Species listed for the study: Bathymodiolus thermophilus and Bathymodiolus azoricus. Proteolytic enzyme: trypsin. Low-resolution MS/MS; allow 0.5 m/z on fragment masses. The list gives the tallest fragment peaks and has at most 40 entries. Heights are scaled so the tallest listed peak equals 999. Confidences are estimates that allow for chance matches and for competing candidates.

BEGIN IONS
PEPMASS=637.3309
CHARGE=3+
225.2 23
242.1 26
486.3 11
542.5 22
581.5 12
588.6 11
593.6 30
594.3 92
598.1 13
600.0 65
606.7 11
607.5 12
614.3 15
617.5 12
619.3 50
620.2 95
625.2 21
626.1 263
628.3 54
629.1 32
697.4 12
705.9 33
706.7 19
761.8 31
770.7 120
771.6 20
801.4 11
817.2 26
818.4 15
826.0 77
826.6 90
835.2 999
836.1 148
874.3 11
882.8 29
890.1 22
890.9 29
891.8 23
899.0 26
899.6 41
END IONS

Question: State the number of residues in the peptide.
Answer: It contains 16 residues.

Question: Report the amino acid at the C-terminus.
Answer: K, lysine.

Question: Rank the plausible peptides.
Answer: IQEEQAQHGFQKPIEK
P(correct): 0.99

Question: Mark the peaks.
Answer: 835.2 [y14++], 770.7 [y13++], 826.0 [y14-H2O++], 628.3 [b5], 705.9 [y12++], 899.0 [y15++], 242.1 [b2], 225.2 [b2-NH3], 542.5 [y9++], 890.1 [y15-H2O++]

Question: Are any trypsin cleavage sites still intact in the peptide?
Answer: None.

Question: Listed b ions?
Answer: b2 and b5.